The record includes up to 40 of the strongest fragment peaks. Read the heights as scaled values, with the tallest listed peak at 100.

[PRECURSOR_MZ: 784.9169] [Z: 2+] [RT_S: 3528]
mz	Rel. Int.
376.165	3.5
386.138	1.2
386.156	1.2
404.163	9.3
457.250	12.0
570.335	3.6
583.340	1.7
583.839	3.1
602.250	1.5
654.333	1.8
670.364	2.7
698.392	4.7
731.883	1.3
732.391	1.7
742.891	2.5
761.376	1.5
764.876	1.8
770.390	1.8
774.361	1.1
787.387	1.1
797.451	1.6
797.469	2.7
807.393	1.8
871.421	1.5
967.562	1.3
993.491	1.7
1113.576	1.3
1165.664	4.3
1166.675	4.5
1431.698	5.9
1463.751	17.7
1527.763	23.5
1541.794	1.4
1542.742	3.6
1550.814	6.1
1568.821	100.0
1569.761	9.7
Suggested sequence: (cam)-AGSMPTGLVQIPNAR - very low; AGSM(cam)PTGLVQIPNAR - very low
The fragments leave the site open.
Measured neutral mass: 1567.819 Da
Assignments under the best match: a4 = 376.165; b4-H2O = 386.156; b4 = 404.163; y4 = 457.250; y5 = 570.335; y11^2 = 583.340; b6 = 602.250; y6 = 698.392; y7 = 797.469; b9 = 871.421; y9 = 967.562; y11 = 1165.664; y11 iso1 = 1166.675; parent = 1568.821

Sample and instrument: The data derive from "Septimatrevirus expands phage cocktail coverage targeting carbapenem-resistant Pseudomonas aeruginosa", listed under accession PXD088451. Septimatrevirus and Pbunavirus phages were isolated and characterized for host range against carbapenem-resistant Pseudomonas aeruginosa, cytotoxicity and cocktail stability. Proteomics was used to characterize a purified phage preparation (virion proteins); a single run is deposited. The protease here was trypsin. Measured on timsTOF HT.